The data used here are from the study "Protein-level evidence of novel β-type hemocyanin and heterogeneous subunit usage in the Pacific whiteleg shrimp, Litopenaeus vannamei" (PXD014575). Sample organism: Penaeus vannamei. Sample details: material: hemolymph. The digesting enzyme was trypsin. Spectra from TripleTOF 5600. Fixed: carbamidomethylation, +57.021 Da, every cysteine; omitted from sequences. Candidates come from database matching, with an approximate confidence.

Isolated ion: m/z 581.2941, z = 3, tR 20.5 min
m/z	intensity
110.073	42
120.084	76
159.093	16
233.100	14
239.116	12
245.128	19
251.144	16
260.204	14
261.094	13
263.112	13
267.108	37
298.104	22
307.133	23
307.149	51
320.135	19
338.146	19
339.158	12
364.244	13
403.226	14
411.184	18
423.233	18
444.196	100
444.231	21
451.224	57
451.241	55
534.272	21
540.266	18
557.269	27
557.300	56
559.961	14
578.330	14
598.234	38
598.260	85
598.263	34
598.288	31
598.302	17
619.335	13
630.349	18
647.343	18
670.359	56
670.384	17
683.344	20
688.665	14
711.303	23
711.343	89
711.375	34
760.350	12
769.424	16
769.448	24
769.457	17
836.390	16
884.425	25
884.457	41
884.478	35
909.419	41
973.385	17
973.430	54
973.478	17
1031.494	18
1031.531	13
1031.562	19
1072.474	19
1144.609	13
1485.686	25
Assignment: HEALM[Oxidation]LFDVLLHCK 0.50; or HEALM[Oxidation]LFDVLIHCK 0.50
Labelled peaks, taking the likeliest candidate:
110.073	42	immonium H
120.084	76	immonium F
159.093	16	?
233.100	14	?
239.116	12	a2
245.128	19	?
251.144	16	int. LH
260.204	14	?
261.094	13	?
263.112	13	?
267.108	37	b2
298.104	22	?
307.133	23	?
307.149	51	y2
320.135	19	b3-H2O
338.146	19	b3
339.158	12	?
364.244	13	?
403.226	14	?
411.184	18	int. LHC
423.233	18	a4
444.196	100	y3
444.231	21	?
451.224	57	b4
451.241	55	?
534.272	21	?
540.266	18	y4-NH3
557.269	27	?
557.300	56	y4
559.961	14	prec-CH4SO+++
578.330	14	?
598.234	38	?
598.260	85	?
598.263	34	b5
598.288	31	?
598.302	17	?
619.335	13	?
630.349	18	?
647.343	18	b6-CH4SO
670.359	56	y5
670.384	17	?
683.344	20	a6
688.665	14	?
711.303	23	?
711.343	89	b6
711.375	34	?
760.350	12	?
769.424	16	?
769.448	24	y6
769.457	17	?
836.390	16	?
884.425	25	?
884.457	41	y7
884.478	35	?
909.419	41	?
973.385	17	?
973.430	54	b8
973.478	17	?
1031.494	18	?
1031.531	13	y8
1031.562	19	?
1072.474	19	b9
1144.609	13	y9
1485.686	25	?